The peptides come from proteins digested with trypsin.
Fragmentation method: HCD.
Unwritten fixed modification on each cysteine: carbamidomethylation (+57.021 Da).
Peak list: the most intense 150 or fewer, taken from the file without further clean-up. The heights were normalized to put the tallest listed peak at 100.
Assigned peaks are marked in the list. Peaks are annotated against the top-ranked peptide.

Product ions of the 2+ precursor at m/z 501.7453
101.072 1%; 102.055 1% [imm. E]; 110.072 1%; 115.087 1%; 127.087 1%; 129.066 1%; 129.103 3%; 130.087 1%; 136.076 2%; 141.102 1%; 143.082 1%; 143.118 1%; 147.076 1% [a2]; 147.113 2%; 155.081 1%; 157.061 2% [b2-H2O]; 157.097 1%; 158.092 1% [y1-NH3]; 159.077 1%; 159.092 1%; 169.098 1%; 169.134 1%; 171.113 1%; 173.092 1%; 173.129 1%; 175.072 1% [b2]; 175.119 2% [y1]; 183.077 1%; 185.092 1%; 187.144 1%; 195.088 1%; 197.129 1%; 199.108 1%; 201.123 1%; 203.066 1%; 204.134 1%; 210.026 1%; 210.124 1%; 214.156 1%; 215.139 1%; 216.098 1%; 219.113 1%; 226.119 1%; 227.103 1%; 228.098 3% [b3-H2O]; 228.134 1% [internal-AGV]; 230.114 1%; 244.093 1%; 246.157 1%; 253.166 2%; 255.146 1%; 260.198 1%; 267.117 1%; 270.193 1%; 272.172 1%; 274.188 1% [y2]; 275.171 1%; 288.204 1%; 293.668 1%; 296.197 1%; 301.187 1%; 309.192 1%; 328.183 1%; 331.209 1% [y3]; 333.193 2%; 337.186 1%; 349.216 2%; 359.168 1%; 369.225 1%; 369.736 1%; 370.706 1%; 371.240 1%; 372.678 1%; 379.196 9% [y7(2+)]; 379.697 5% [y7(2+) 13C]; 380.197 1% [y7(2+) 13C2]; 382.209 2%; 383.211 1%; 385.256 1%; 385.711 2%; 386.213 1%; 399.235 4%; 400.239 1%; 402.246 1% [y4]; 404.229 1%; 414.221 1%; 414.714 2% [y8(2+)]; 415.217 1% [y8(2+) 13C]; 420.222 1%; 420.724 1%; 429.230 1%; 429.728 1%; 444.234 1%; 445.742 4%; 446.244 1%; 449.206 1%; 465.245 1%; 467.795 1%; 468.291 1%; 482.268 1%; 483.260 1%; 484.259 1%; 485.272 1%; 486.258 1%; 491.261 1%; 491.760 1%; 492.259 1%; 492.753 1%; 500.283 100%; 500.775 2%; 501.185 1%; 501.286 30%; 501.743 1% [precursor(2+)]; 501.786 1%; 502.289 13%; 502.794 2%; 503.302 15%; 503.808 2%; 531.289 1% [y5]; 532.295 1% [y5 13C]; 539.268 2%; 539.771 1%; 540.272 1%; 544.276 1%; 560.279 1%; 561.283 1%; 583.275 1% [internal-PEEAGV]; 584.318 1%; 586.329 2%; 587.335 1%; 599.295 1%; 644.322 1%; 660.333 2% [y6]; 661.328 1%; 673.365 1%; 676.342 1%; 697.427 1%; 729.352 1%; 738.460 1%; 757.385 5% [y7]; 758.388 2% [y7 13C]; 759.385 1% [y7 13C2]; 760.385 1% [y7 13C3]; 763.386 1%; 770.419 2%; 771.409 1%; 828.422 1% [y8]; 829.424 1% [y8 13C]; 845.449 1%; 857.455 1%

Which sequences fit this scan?
SSAPEEAGVR
Confidence in the match: almost certain, 99%

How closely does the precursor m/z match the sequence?
m/z (calc) = 501.7462; error = -1.7 ppm.